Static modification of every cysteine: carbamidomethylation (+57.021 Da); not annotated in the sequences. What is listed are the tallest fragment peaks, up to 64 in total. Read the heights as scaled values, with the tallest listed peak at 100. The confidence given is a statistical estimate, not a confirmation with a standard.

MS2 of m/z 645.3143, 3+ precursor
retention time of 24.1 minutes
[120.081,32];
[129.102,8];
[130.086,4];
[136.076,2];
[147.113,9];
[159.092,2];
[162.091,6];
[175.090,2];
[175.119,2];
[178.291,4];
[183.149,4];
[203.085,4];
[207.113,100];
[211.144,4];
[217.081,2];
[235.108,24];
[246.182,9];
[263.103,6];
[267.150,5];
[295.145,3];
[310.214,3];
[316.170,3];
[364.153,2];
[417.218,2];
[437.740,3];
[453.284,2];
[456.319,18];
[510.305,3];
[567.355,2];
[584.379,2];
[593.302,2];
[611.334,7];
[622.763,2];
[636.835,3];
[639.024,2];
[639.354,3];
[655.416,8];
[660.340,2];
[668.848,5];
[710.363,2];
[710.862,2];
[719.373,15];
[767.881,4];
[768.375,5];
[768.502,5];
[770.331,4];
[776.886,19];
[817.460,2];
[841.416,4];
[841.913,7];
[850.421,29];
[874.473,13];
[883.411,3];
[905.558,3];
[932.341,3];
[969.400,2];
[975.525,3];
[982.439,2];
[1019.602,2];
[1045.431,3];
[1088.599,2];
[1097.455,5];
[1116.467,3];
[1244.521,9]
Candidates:
- SFFDTDSDNHLAQPLVK - 99%
Modified residues: none
Calculated monoisotopic mass: 1932.9218 Da
Error: -0.4 ppm
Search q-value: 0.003
Species: Mus musculus
Residues the ladder does not order: S1-F2, S7-D8, P14-L15
Ion assignments: 207.113 is a2, 120.081 is Imm-F, 850.421 is y15(2+), 235.108 is b2, 776.886 is y14(2+), 456.319 is y4, 719.373 is y13(2+), 147.113 is y1, 246.182 is y2, 655.416 is y6, 129.102 is y1-H2O, 611.334 is y11(2+), 841.913 is y15-NH3(2+), 263.103 is internal FD, 768.502 is y7, 768.375 is y14-NH3(2+), 267.150 is internal FF-CO, 668.848 is y12(2+), 130.086 is y1-NH3, 767.881 is y14-H2O(2+), 841.416 is y15-H2O(2+), 211.144 is internal PL, 183.149 is internal PL-CO, 905.558 is y8, 295.145 is internal FF, 310.214 is internal PLV, 510.305 is y9(2+), 453.284 is y8(2+), 567.355 is y5-NH3, 710.862 is y13-NH3(2+), 710.363 is y13-H2O(2+), 1019.602 is y9, 584.379 is y5, 660.340 is y12-NH3(2+), 217.081 is internal DT, 364.153 is internal FDT

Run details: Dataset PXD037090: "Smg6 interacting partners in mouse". This one is from Mus musculus. The sample: material: chromatoid body from testis; genotype: control (Smg6 floxed, Ngn3-Cre negative); extract: DDX4 immunoprecipitation (chromatoid body isolation). Digestion enzyme: trypsin. Precursors were fragmented using HCD; instrument: LTQ Orbitrap Elite.